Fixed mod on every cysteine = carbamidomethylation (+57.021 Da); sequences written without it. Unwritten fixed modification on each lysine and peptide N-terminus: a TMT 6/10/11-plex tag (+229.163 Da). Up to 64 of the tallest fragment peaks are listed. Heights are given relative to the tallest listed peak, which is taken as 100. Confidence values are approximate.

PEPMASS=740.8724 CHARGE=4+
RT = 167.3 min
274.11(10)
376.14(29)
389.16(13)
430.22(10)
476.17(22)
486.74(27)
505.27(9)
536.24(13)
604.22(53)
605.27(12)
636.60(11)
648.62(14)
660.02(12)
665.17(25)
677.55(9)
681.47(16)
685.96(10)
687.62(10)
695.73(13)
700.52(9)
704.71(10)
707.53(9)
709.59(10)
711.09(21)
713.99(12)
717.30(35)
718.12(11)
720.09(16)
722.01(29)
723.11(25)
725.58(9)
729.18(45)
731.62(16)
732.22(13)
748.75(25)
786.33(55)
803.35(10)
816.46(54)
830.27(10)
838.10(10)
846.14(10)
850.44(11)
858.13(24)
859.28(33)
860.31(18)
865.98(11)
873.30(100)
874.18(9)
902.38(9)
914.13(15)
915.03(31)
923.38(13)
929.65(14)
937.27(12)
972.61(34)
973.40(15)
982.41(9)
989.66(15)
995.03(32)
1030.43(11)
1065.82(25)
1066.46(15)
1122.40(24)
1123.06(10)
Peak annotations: 274.11 (y2), 389.16 (y3), 476.17 (y4), 604.22 (y5), 605.27 (y5 iso1), 665.17 (y12^2+), 717.30 (y6), 718.12 (y6 iso1), 722.01 (y13^2+), 786.33 (y14^2+), 816.46 (b12^2+), 830.27 (y7), 850.44 (y15^2+), 859.28 (b6), 860.31 (b6 iso1), 873.30 (b13^2+), 915.03 (y16^2+), 972.61 (b7), 995.03 (y17^2+), 1030.43 (b16^2+), 1122.40 (b18^2+)
Best hit: LQMEAGLCEEQLNQADALLQSDVR - 99%
Formula: C120[13C]4H207N34[15N]O44S2
Calculated mass: 2959.4582 Da
Mass error: +0.8 ppm
Matched intensity: 50%
Bonds covered: 15 of 23
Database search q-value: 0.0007
Species: Homo sapiens
Order taken from the database: L1-G6, Q14-D16, V23-R24

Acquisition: Source species: Homo sapiens. Brain capillaries lysed in DDM buffer, sonicated, reduced/alkylated, TCA-precipitated, LysC/trypsin digested, TMT 10-plex labelled, pooled, high-pH reversed-phase fractionated into 8 fractions; LC-MS2/MS3 on Orbitrap Fusion. The protein sample was treated with trypsin for digestion. The instrument in this experiment was Orbitrap Fusion; ions were fragmented by CID. MS2 resolution: low (0.5 m/z tolerance).